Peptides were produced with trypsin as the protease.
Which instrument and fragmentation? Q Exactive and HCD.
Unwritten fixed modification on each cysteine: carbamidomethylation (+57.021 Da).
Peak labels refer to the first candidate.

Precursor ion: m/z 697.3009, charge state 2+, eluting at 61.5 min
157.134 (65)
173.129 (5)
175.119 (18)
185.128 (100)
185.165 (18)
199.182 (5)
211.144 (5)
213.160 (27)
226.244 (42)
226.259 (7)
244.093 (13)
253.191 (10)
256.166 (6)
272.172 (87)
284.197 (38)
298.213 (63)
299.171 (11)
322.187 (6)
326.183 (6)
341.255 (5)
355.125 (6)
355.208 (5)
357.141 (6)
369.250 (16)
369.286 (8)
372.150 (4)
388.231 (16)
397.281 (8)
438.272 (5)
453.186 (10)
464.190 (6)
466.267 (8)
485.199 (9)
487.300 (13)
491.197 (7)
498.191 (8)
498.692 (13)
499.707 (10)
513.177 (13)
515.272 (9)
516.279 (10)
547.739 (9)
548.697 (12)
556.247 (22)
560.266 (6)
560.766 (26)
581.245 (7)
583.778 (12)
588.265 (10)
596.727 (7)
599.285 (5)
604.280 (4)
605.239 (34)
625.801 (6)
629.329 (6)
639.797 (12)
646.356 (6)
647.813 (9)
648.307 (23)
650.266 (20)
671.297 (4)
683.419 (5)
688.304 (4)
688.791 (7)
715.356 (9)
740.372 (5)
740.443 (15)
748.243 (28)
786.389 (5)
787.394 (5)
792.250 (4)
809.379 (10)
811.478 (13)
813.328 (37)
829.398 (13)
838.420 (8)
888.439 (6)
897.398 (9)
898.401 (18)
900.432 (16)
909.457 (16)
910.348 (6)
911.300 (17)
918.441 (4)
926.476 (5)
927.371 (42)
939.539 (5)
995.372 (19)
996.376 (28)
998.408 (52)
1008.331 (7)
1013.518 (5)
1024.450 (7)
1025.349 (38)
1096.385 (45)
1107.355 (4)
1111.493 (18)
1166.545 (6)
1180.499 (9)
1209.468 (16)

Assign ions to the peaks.
175.119 (y(1) +R), 272.172 (y(2) +P), 453.186 (y(3) +T(+79.97)), 581.245 (y(4) +Q), 748.243 (y(5) +S(+79.97)), 911.300 (y(6) +Y), 1025.349 (y(7) +N), 513.177 (y(7) 2+), 1096.385 (y(8) +A), 548.697 (y(8) 2+), 1209.468 (y(9) +L), 605.239 (y(9) 2+), 185.128 (b(2) +AL), 298.213 (b(3) +L), 369.250 (b(4) +A), 646.356 (b(6) +NY), 355.208 (y(3)-H3PO4), 650.266 (y(5)-H3PO4), 813.328 (y(6)-H3PO4), 927.371 (y(7)-H3PO4), 1008.331 (y(7)-NH3), 464.190 (y(7)-H3PO4 2+), 998.408 (y(8)-H3PO4), 499.707 (y(8)-H3PO4 2+), 1111.493 (y(9)-H3PO4), 556.247 (y(9)-H3PO4 2+), 596.727 (y(9)-NH3 2+), 466.267 (b(5)-NH3), 629.329 (b(6)-NH3), 1024.450 (b(9)-H3PO4), 157.134 (a(2)), 341.255 (a(4)), 648.307 (parent-H3PO4 2+), 688.791 (parent-NH3 2+), 299.171 (LAN internal)

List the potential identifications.
ALLANYS(+79.97)QT(+79.97)PR [99%]